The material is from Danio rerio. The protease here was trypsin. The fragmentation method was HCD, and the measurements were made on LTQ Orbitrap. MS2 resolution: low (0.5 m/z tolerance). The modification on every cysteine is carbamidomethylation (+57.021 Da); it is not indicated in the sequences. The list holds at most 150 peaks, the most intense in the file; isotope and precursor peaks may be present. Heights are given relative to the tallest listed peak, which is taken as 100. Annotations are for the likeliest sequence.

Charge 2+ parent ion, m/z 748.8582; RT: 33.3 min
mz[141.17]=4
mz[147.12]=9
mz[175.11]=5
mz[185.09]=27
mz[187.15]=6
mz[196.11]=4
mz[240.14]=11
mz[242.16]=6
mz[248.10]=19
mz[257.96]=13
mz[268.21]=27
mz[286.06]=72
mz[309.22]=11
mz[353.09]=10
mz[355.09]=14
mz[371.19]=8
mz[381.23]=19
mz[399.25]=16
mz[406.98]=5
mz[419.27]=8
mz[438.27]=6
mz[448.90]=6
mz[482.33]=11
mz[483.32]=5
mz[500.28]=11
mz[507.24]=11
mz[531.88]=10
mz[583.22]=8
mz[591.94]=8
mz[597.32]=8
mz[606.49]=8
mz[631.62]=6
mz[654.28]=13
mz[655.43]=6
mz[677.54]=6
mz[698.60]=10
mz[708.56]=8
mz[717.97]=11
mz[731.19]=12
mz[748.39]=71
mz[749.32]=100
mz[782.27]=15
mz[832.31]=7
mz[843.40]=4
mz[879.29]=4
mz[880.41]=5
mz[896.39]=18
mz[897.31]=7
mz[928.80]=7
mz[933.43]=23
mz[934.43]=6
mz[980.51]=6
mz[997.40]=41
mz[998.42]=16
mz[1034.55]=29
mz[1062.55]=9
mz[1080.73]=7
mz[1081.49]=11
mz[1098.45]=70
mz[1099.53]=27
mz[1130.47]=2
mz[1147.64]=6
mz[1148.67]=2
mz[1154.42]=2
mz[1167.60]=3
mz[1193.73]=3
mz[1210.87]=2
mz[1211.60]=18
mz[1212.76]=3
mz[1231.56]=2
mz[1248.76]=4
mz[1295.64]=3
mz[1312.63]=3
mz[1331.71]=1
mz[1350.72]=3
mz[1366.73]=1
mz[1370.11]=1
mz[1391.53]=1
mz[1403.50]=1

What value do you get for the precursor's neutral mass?
Subtract 1.00728 from the m/z and multiply the result by 2: 1495.702 Da.

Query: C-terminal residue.
K, lysine.

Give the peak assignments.
y1 (147.12), b2 (185.09), y2 (248.10), b3-H2O (268.21), b3 (286.06), a4 (371.19), b4-H2O (381.23), b4 (399.25), y7++ (448.90), b5-H2O (482.33), b5-H2O iso1 (483.32), b5 (500.28), y4 (507.24), b6-H2O (583.22), y10-H2O++ (597.32), y10++ (606.49), y5 (654.28), y5 iso1 (655.43), y6 (782.27), b8 (843.40), y7-NH3 (879.29), y7 (896.39), y7 iso1 (897.31), y8 (997.40), y8 iso1 (998.42), y9-NH3 (1081.49), y9 (1098.45), y9 iso1 (1099.53), y10 (1211.60), y10 iso1 (1212.76), b11-H2O (1231.56), y11-NH3 (1295.64), y11 (1312.63), b12 (1350.72)

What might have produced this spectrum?
(+26)-TGTLTTNQM(ox)CVTK
Confidence: 85%
Competing matches: none found

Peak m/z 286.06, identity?
Ion b3 is the peak at m/z 286.06: the first 3 residues (TGT), charge 1+.

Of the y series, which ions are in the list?
y1, y2, y4, y5, y6, y7, y8, y9, y10 and y11.

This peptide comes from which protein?
Calcium-transporting ATPase (atp2a1, Q642Z0), residues 353 to 365; number of other genes with the same peptide: 1.

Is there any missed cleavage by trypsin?
Count: 0.